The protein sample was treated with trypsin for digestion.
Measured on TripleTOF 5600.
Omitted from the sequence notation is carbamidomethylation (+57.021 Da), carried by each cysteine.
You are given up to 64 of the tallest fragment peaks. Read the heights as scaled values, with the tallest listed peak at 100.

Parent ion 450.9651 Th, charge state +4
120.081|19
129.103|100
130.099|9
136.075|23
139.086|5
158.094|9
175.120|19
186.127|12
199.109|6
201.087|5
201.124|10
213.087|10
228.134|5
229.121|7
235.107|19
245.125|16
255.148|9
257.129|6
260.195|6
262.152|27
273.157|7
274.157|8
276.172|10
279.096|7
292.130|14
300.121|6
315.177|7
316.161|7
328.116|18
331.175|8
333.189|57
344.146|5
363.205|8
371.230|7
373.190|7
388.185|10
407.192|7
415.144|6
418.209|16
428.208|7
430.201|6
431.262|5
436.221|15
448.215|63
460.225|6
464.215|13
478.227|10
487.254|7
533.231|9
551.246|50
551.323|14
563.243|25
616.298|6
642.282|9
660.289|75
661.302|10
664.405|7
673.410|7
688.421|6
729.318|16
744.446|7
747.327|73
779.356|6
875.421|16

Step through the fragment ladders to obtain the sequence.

With m/z 450.9651 and charge 4+, the precursor has a neutral mass of 1799.831 Da.

The y ladder begins at 19.018 (water plus a proton) and is read from the C-terminus:
y1 175.120: +156.102 = R
y2 262.152: +87.032 = S
y3 333.189: +71.037 = A
y4 448.215: +115.026 = D
y5 563.243: +115.028 = D
y6 660.289: +97.046 = P
y7 747.327: +87.038 = S
y8 875.421: +128.094 = K
Difference between MH+ and the last y ion: 925.42 = a gap that this step does not resolve

Reading from the N-terminal end, the b series starts at a proton (1.007):
b(n) 273.157: +272.150 = a gap that this step does not resolve
b(n) 436.221: +163.064 = Y
b(n) 551.246: +115.025 = D
b(n) 779.356: +228.110 = possibly D + L/I, or E + V, or M + P

The complement of y 875.421 lies 147.07 from b 779.356: F

That gives [272.150 Da]YD[228.110 Da]FKSPDDASR; these steps do not settle the rest.

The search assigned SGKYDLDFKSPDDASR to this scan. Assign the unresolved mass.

272.150 = SGK (calculated 272.148)
228.110 = LD (calculated 228.111)
The whole peptide comes to 1799.833 Da, against 1799.831 measured.

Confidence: very high, 99%
Peaks accounted for:
  660.289 y6
  747.327 y7
  448.215 y4
  333.189 y3
  551.246 b5
  262.152 y2
  563.243 y5
  136.075 immonium Y
  120.081 immonium F
  175.120 y1
  328.116 int. PDD
  875.421 y8
  418.209 b4-H2O
  729.318 y7-H2O
  245.125 y2-NH3
  436.221 b4
  464.215 int. GKYD
  276.172 int. FK
  478.227 int. DFKS
  213.087 int. PD
  255.148 b3-H2O
  158.094 y1-NH3
  533.231 b5-H2O
  642.282 y6-H2O
  363.205 int. FKS
  279.096 int. YD
  315.177 y3-H2O
  273.157 b3
  407.192 int. KYD
  316.161 y3-NH3
  430.201 y4-H2O
  415.144 int. SPDD
  300.121 int. SPD
  779.356 b7
  344.146 int. DLD
Looks chimeric with: SKAEAEALYQIK, 3+, precursor 450.91. Ions: y2 260.195, b5 487.254, y4 551.323, b6 616.298, y5 664.405